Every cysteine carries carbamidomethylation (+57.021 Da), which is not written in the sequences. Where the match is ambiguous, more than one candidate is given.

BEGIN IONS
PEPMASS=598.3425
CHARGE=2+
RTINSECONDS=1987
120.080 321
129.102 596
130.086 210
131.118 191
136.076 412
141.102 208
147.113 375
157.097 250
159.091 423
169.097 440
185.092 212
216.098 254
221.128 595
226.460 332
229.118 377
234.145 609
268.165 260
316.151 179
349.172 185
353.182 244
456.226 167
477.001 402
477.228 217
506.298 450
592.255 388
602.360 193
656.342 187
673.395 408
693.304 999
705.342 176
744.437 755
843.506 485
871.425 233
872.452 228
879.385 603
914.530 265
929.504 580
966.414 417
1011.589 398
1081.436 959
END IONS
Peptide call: PSPAVAAALSGVR (very high, 99%)
Modified residues: none
Calculated monoisotopic mass: 1194.6721 Da
Precursor mass error: -1.4 ppm
Matched intensity: 26%
Bond coverage: 6 of 12
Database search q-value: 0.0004
Order not shown by the fragments: P1-S2, A8-R13
Interpreted peaks:
m/z 157.097: a2
m/z 185.092: b2
m/z 268.165: int(PAV)
m/z 353.182: b4
m/z 506.298: y11^2
m/z 602.360: y6
m/z 673.395: y7
m/z 744.437: y8
m/z 843.506: y9
m/z 914.530: y10
m/z 1011.589: y11

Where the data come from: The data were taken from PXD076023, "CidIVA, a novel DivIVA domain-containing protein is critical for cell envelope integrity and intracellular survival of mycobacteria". Conditions of this sample: organism: Mycobacterium smegmatis; material: cell lysate immunoprecipitate; treatment: anti-FLAG pull-down; time: 12 h growth. Proteins were proteolysed with trypsin. Mass spectrometer: orbitrap. Fragmentation method: HCD.